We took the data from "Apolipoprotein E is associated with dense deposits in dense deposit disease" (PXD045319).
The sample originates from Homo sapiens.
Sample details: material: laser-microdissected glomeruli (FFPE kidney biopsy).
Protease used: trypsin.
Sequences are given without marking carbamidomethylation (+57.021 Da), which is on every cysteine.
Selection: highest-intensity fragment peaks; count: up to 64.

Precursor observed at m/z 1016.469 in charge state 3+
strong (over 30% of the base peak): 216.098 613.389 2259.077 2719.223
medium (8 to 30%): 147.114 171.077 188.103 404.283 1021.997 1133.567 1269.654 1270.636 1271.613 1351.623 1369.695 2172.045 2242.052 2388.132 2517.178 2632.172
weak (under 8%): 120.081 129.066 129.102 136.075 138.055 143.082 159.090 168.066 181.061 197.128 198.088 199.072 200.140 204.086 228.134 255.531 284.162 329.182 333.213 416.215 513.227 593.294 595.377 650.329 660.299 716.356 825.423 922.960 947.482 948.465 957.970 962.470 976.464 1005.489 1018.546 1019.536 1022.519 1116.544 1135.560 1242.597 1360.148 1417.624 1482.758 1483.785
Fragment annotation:
147.11 → y(1) +K
333.21 → y(3) +SV
593.29 → y(5) +MQ(deam)
948.47 → y(8) +QNL
1019.54 → y(9) +A
1133.57 → y(10) +N
1270.64 → y(11) +H
1369.70 → y(12) +V
1482.76 → y(13) +L
957.97 → y(17)++
1022.00 → y(18)++ +Q
2172.05 → y(19) +E
2259.08 → y(20) +S
2388.13 → y(21) +E
2517.18 → y(22) +E
2632.17 → y(23) +D
2719.22 → y(24) +S
216.10 → b(2) +TN
329.18 → b(3) +I
416.22 → b(4) +S
129.10 → y(1)-H2O
1116.54 → y(10)-NH3
2242.05 → y(20)-NH3
1351.62 → y(24)-NH3++
198.09 → b(2)-H2O
199.07 → b(2)-NH3
513.23 → b(5)-H2O
188.10 → a(2)
200.14 → internal-NI-CO
228.13 → internal-NI
Peptide: TNISDEESEQATEMLVHNAQNLMQ(deam)SVK [85%]; something else [15%]
Chemical formula: C124H203N35O50S2 | Calculated mass: 3046.3859 Da | Matched intensity: 66% | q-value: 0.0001 | Observed mass: 3046.385 Da | Stretches of unproven order: T1-N2, A11-M14, Q20-L22, M23-Q24, S25-V26